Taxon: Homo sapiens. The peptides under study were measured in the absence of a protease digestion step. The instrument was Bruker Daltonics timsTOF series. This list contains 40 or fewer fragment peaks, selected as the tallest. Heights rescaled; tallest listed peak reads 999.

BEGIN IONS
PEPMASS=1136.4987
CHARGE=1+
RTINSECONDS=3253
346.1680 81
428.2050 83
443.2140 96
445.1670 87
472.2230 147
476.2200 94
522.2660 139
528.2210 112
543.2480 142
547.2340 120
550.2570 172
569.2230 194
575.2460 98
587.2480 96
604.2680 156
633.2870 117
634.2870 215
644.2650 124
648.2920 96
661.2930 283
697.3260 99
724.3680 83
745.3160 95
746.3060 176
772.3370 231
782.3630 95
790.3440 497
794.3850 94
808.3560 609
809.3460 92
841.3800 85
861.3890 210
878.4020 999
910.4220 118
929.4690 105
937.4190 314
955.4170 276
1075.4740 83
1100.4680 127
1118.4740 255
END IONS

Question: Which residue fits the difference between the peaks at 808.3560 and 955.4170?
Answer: Taking the difference yields 147.0610, in agreement with phenylalanine (F), residue mass 147.0684.

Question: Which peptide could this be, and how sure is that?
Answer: GSNPFTGFFY
Reliability: 99%

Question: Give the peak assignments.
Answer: 476.2200 is y3 +FFY, 634.2870 is y5 +TG, 878.4020 is y7 +PF, 604.2680 is b6, 661.2930 is b7 +G, 808.3560 is b8 +F, 955.4170 is b9 +F, 587.2480 is b6-17, 644.2650 is b7-17, 790.3440 is b8-18, 937.4190 is b9-18, 633.2870 is a7, 1118.4740 is parent-18, 346.1680 is internal PFT, 550.2570 is internal PFTGF, 697.3260 is internal PFTGFF, 809.3460 is b8+i

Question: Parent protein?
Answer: Rab3 GTPase-activating protein non-catalytic subunit (RAB3GAP2, Q9H2M9), residues 308 to 317.

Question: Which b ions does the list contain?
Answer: b6, b7, b8 and b9.

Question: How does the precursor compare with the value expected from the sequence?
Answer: That is an error of -5.3 ppm, since the calculated m/z is 1136.5047.